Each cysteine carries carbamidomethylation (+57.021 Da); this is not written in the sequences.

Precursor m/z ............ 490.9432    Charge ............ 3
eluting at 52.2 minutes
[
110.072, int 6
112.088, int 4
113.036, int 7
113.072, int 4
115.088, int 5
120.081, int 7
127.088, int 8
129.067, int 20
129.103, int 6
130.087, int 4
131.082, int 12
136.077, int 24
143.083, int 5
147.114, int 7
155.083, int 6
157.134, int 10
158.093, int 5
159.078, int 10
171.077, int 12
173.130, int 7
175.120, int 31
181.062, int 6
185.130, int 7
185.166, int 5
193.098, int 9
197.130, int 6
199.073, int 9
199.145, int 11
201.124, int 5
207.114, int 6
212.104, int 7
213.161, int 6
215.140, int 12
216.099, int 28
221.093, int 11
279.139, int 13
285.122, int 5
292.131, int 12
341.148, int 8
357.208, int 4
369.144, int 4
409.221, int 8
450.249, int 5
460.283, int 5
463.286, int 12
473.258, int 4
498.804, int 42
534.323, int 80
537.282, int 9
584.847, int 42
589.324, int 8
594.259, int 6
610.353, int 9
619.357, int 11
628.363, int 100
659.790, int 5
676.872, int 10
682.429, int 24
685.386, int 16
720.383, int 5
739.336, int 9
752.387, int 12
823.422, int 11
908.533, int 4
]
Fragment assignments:
- y1, 175.120
- y6, 682.429
- y8 2+, 463.286
- y9 2+, 498.804
- y10 2+, 534.323
- y11 2+, 584.847
- y12 2+, 628.363
- y13 2+, 685.386
- b2, 216.099
- y1-NH3, 158.093
- y8-NH3, 908.533
- y12-H2O 2+, 619.357
- y13-NH3 2+, 676.872
- b2-NH3, 199.073
- b3-H2O, 285.122
- internal AA-CO, 115.088
- internal AS-CO, 131.082
- internal AA, 143.083
- internal AS, 159.078
- internal VT-CO, 173.130
- internal PV, 197.130
- internal VT, 201.124
- internal TL, 215.140
- immonium R-NH3, 112.088
Potential peptides:
  TNSTAASRPPVTLR (0.99)
Calculated monoisotopic mass: 1469.7950 Da
Bonds covered: 8 of 13
Neutral mass: 1469.808 Da

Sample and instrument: The sample was obtained from Homo sapiens. Sample details: method: Q Exactive, LC-MS/MS. Acquired with HCD fragmentation.